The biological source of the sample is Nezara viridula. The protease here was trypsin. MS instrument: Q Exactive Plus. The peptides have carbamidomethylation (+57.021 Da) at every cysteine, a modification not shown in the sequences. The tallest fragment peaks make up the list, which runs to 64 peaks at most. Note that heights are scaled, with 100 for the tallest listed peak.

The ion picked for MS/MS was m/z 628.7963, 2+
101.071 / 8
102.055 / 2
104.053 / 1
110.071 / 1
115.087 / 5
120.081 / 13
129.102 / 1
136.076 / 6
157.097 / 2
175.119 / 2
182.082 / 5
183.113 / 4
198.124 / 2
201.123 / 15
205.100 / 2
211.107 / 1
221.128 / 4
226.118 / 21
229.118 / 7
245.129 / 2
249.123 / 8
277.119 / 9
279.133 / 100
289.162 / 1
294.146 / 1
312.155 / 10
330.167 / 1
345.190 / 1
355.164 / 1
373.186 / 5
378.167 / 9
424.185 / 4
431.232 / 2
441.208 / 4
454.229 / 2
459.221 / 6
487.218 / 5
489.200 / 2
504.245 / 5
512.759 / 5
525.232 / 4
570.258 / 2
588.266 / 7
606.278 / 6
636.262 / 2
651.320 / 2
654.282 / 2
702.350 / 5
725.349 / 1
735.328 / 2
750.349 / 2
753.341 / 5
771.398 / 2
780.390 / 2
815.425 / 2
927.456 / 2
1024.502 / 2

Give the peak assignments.
101.071 is immonium Q | 102.055 is a1 | 120.081 is immonium F | 136.076 is immonium Y | 182.082 is y1 | 198.124 is internal-PQ-CO | 201.123 is a2 | 211.107 is b2-H2O | 221.128 is internal-TF-CO | 226.118 is internal-PQ | 229.118 is b2 | 245.129 is internal-FP | 249.123 is internal-TF | 277.119 is internal-FE | 279.133 is y2 | 312.155 is b3-H2O | 330.167 is b3 | 373.186 is internal-FPQ | 378.167 is internal-TFE | 424.185 is internal-FEF | 459.221 is b4-H2O | 487.218 is y4-NH3 | 504.245 is y4 | 525.232 is internal-TFEF | 588.266 is b5-H2O | 606.278 is b5 | 651.320 is y5 | 725.349 is a6 | 735.328 is b6-H2O | 753.341 is b6

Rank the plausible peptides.
EVTFEFPQPY
Match confidence: confident

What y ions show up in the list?
y1, y2, y4 and y5.

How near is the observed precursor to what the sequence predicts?
m/z (calc) = 628.7953; error = +1.5 ppm.

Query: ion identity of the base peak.
m/z 279.133 is assigned as y2, that is, the last 2 residues (PY), charge 1+.

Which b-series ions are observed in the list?
b2, b3, b5 and b6.